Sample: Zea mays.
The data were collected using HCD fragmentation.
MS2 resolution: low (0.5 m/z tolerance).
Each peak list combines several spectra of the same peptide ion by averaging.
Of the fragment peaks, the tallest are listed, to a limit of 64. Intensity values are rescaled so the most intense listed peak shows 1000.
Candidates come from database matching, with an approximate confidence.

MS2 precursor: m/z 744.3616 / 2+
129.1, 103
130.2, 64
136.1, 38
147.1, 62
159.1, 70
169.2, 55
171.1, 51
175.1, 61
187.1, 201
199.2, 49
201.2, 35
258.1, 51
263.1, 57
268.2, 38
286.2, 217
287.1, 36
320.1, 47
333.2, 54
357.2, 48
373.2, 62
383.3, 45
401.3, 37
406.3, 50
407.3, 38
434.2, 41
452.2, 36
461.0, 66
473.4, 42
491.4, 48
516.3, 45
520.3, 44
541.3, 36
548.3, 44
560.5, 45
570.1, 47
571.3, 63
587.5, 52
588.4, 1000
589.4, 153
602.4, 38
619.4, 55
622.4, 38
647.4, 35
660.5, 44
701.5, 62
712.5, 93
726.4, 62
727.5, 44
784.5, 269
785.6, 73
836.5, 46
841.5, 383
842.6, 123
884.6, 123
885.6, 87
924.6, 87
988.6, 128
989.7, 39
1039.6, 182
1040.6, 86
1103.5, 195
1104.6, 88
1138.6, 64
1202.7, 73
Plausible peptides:
1. GEVVDM[Oxidation]GPVPGTTGR, 0.99
Modifications: oxidation on M6 | Intensity explained: 62% | Order not shown by the fragments: G1-E2, P8-V9, T13-G14
Interpreted peaks: 588.4 -> y6, 841.5 -> y9, 784.5 -> y8, 286.2 -> b3, 187.1 -> b2, 1103.5 -> y11, 589.4 -> y6 13C, 988.6 -> y10, 842.6 -> y9 13C, 1104.6 -> y11 13C, 1202.7 -> y12, 785.6 -> y8 13C, 159.1 -> a2, 571.3 -> y6-NH3, 175.1 -> y1, 619.4 -> a6, 169.2 -> b2-H2O, 333.2 -> y3, 258.1 -> a3, 357.2 -> a4, 491.4 -> y5, 473.4 -> y5-H2O, 434.2 -> y4, 989.7 -> y10 13C, 268.2 -> b3-H2O, 647.4 -> b6